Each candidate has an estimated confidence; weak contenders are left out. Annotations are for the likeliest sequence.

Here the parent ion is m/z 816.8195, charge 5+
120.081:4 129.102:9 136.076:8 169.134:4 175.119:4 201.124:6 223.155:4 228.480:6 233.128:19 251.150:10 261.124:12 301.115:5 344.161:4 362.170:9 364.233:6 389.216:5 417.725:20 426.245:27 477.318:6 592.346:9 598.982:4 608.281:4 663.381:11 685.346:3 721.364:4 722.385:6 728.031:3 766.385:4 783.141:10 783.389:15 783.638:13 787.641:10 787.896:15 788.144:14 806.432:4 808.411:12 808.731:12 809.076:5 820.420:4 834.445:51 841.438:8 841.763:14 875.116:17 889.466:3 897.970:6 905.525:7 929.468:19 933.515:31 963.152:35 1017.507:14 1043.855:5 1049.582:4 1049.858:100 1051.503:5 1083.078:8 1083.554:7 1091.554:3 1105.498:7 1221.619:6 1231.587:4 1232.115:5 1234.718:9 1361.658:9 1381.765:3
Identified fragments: 136.076: Y immonium, 175.119: y1, 201.124: int(TV), 223.155: a2, 233.128: int(PY-CO), 251.150: b2, 261.124: int(PY), 301.115: int(DAN), 344.161: int(PYT-H2O), 362.170: int(PYT), 364.233: b3, 389.216: b7 2+, 417.725: b8 2+, 426.245: y4, 477.318: b4, 592.346: b5, 598.982: y17 3+, 663.381: b6, 685.346: y13-H2O 2+, 728.031: y20 3+, 808.411: y22 3+, 820.420: b15-H2O 2+, 834.445: b8, 841.438: y23 3+, 875.116: y24 3+, 889.466: y17-NH3 2+, 897.970: y17 2+, 905.525: a9, 929.468: y25 3+, 933.515: b9, 963.152: y26 3+, 1017.507: y27 3+, 1049.858: y28 3+
Leading candidate: HLLIDANGVPYTYTVQLEEEPRGPPQREAPPGEPGPR, 99%
PTMs: none
Calculated mass: 4079.0501 Da
Precursor error: +2.7 ppm
Bonds covered: 18 of 36
Protein: Zinc finger protein 580 (ZNF580, Q9UK33)
Neutral mass: 4079.061 Da

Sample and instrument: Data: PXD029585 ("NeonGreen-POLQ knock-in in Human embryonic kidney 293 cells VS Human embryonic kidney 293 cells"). The biological material was derived from Homo sapiens. Sample details: strain: HEK-293T; material: nuclear extract; extract: mNeonGreen-Trap immunoprecipitation. Enzymatic digestion was performed using trypsin. These are HCD spectra acquired on Orbitrap Exploris 480.